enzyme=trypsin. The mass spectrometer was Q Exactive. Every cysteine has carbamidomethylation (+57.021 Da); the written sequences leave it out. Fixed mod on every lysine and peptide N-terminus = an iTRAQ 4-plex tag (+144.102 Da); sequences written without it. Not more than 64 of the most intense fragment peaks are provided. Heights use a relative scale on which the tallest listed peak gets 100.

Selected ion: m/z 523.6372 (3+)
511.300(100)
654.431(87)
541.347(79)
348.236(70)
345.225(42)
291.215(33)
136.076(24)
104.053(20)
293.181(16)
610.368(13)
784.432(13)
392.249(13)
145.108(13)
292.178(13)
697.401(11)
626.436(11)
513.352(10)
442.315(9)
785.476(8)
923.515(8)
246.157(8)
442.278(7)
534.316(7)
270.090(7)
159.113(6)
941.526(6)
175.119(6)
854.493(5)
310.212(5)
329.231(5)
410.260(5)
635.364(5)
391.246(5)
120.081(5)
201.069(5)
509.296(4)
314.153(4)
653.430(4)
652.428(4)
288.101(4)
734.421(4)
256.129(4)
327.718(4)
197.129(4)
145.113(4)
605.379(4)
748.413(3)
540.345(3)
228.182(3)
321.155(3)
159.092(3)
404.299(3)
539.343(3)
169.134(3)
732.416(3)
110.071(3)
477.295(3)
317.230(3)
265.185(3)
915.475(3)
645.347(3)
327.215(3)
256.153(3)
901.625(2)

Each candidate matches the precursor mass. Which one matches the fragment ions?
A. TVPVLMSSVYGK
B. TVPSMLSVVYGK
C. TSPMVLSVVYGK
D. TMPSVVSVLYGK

Best fit: A

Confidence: almost certain
What each peak is:
104.053  immonium M
136.076  immonium Y
145.108  whole tag
169.134  int VP-CO
197.129  int VP
246.157  b1
256.153  y3++
291.215  y1
310.212  int PVL
317.230  a2
327.215  b2-H2O
345.225  b2
348.236  y2
442.278  b3
511.300  y3
513.352  a4
541.347  b4
610.368  y4
626.436  a5
654.431  b5
697.401  y5
784.432  y6
785.476  b6
854.493  b7-H2O
915.475  y7
941.526  b8-H2O